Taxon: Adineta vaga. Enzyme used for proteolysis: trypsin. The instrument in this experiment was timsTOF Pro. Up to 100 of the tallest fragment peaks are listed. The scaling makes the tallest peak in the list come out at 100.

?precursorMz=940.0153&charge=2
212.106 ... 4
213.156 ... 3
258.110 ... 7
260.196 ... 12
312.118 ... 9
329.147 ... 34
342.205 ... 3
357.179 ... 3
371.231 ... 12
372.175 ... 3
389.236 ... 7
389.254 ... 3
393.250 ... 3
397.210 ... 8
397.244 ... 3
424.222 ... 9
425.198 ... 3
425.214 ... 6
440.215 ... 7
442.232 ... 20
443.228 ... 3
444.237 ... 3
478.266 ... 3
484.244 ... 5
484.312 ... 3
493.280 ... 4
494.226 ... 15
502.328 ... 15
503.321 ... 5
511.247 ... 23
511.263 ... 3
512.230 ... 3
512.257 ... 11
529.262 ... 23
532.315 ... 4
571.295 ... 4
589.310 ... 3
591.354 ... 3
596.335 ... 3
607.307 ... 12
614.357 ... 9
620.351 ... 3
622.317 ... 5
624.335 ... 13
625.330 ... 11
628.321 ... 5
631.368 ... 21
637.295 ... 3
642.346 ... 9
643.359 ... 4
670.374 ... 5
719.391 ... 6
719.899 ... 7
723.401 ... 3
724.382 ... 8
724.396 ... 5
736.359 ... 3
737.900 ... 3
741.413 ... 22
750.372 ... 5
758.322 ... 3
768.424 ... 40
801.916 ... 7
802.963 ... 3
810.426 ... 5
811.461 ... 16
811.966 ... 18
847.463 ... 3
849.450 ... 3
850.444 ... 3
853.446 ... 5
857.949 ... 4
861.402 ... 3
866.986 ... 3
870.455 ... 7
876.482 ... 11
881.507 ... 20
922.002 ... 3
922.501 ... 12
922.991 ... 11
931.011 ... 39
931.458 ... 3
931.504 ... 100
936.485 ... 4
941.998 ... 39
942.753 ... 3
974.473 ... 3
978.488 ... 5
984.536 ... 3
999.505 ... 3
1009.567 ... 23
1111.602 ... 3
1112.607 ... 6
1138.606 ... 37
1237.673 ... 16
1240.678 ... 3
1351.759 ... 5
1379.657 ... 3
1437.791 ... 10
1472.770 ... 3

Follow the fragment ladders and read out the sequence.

The precursor at m/z 940.0153, charge 2+, has a neutral mass of 1878.016 Da.

y ions, from the C-terminus, starting at water plus a proton (19.018):
y2 260.196: +241.178 = a gap (could be K + L/I, in either order)
y3 389.236: +129.040 = E
y4 502.328: +113.092 = L/I
y5 631.368: +129.040 = E
y6 768.424: +137.056 = H
y7 881.507: +113.083 = L/I
y8 1009.567: +128.060 = Q
y9 1138.606: +129.039 = E
y10 1237.673: +99.067 = V
y12 1437.791: +200.118 = a gap (could be L/I + S, or T + V, in either order)
Remainder from the last y ion to MH+: 441.23 = a gap, left open

b series, reading in from the N-terminus, initial value a proton (1.007):
b2 258.110: +257.103 = a gap (could be A + W, or C(+57.02) + P, or E + Q, in either order)
b3 329.147: +71.037 = A
b4 442.232: +113.085 = L/I
b5 529.262: +87.030 = S
b6 642.346: +113.084 = L/I
b7 741.413: +99.067 = V
b8 870.455: +129.042 = E
b10 1111.602: +241.147 = a gap (could be L/I + Q, in either order)

These steps get as far as [257.103 Da]ALSLVEQLHELE[241.178 Da], leaving the gaps open. Mass does not tell L from I, so L stands for either.

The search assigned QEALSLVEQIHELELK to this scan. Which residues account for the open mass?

QE accounts for the 257.103 gap (calc. 257.101).
LK accounts for the 241.178 gap (calc. 241.179).
Total: 1878.010 Da calculated, 1878.016 Da from the precursor.

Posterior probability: 0.99
Ion assignments:
258.110	b2
260.196	y2
312.118	b3-NH3
329.147	b3
342.205	LVE internal
357.179	VEQ internal
371.231	y3-H2O
372.175	ELE internal
389.236	y3
424.222	b4-H2O
425.198	b4-NH3
442.232	b4
484.312	y4-H2O
493.280	IHEL internal
502.328	y4
511.247	b5-H2O
512.230	b5-NH3
529.262	b5
624.335	b6-H2O
625.330	b6-NH3
631.368	y5
642.346	b6
719.391	y12 2+
719.899	y12 2+ iso1
723.401	b7-H2O
724.382	b7-NH3
741.413	b7
768.424	y6
801.916	b14-NH3 2+
810.426	b14 2+
811.461	y14 2+
811.966	y14 2+ iso1
857.949	b15-H2O 2+
866.986	y15-H2O 2+
870.455	b8
881.507	y7
931.011	prec-H2O 2+
931.504	prec-NH3 2+
1009.567	y8
1111.602	b10
1138.606	y9
1237.673	y10
1437.791	y12
1472.770	b13-H2O